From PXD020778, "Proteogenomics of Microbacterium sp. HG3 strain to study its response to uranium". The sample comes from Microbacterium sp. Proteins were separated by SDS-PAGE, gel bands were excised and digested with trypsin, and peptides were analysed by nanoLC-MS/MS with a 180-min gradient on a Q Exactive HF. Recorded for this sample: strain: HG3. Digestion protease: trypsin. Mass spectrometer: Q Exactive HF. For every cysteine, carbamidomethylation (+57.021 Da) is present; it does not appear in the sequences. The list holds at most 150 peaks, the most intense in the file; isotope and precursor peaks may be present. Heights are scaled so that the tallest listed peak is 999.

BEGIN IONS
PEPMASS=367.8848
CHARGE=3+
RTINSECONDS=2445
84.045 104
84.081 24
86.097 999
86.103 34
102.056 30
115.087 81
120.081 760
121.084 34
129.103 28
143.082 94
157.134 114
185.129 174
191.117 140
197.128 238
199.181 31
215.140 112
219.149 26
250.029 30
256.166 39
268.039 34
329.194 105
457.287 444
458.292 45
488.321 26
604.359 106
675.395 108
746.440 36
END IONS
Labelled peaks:
y4 457.287
y5 +F 604.359
y6 +A 675.395
y7 +A 746.440
y1-H2O 129.103
a1 102.056
a2 215.140
AA-CO internal 115.087
AA internal 143.082
LA-CO internal 157.134
LA internal 185.129
LAA internal 256.166
imm E-H2O 84.045
imm K-NH3 84.081
imm L/I 86.097
imm F 120.081
imm F isotope 121.084
y4 isotope 458.292
Proposed sequence: ELLAAFPGRK [probable, 90%]
PTMs: none | Share of listed intensity explained: 83% | Order not shown by the fragments: E1-L3, P7-K10